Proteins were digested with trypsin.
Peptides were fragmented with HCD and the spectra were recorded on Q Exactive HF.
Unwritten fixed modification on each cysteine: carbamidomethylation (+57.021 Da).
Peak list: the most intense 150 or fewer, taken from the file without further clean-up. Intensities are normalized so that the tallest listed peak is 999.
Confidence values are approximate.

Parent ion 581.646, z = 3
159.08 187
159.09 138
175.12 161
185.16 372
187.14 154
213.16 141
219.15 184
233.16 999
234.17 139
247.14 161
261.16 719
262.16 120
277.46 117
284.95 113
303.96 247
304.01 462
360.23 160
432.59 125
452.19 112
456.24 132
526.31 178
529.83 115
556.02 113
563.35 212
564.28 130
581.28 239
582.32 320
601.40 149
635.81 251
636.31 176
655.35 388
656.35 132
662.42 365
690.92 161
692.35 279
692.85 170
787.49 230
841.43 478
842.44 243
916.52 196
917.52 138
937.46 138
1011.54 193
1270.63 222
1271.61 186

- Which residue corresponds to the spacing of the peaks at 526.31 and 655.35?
  The observed gap, 129.04, agrees with the residue mass of glutamate (E), 129.04.

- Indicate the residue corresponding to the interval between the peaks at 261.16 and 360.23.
  The interval measures 99.07 and matches valine (V), residue mass 99.07.

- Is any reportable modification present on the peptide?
  No.

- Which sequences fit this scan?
  1) FLVLGSDGLWETLHR, very high

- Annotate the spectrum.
  159.09 imm. W, 175.12 y1, 185.16 internal LV-CO, 213.16 internal LV, 233.16 a2, 234.17 a2 isotope, 261.16 b2, 262.16 b2 isotope, 360.23 b3, 526.31 y4, 635.81 y11 2+, 636.31 y11 2+ isotope, 655.35 y5, 656.35 y5 isotope, 692.35 y12 2+, 692.85 y12 2+ isotope, 841.43 y6, 842.44 y6 isotope, 1011.54 y8

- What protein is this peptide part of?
  [Pyruvate dehydrogenase [acetyl-transferring]]-phosphatase 1, mitochondrial (pdp1, A9JRU2), residues 398 to 412.